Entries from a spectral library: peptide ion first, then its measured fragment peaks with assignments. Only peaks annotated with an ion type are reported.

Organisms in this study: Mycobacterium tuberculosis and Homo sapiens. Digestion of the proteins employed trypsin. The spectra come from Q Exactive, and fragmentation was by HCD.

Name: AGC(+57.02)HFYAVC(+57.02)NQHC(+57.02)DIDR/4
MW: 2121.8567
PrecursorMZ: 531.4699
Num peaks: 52
101.071 18 a2
110.071 100 imm. H
112.087 6 imm. R-NH3
120.081 56 imm. F
129.066 11 b2
133.043 38 imm. C(cam)
136.075 65 imm. Y
143.117 16 int(AV-CO)
158.092 11 y1-NH3
171.112 6 int(AV)
175.119 72 y1
207.112 6 int(YA-CO)
232.111 4 int(VC(+57.02)-CO)
235.107 6 int(YA)
257.139 10 int(HF-CO)
260.105 6 int(VC(+57.02))
273.118 9 y2-NH3
275.080 13 int(C(+57.02)N)
276.064 5 int(C(+57.02)D)
283.143 11 int(FY-CO)
285.133 11 int(HF)
290.145 9 y2
298.096 16 int(C(+57.02)H)
311.137 10 int(FY)
398.161 9 a4
403.229 29 y3
408.178 16 y6(2+)
413.124 5 int(HC(+57.02)D)
426.153 8 b4
445.163 7 int(C(+57.02)HF)
463.199 5 y11(3+)
463.693 11 y7-NH3(2+)
502.182 7 int(GC(+57.02)HF)
518.257 16 y4
529.229 6 y8(2+)
545.228 12 a5
573.223 14 b5
600.727 13 y9-NH3(2+)
609.240 19 y9(2+)
658.771 4 y10(2+)
661.260 5 y5-NH3
678.286 42 y5
694.293 5 y11(2+)
708.288 7 precursor(3+)
736.285 20 b6
779.326 6 a7
807.323 16 b7
815.349 29 y6
926.377 8 y7-NH3
943.405 6 y7
1057.445 9 y8
1217.481 8 y9
Est. probability: 99%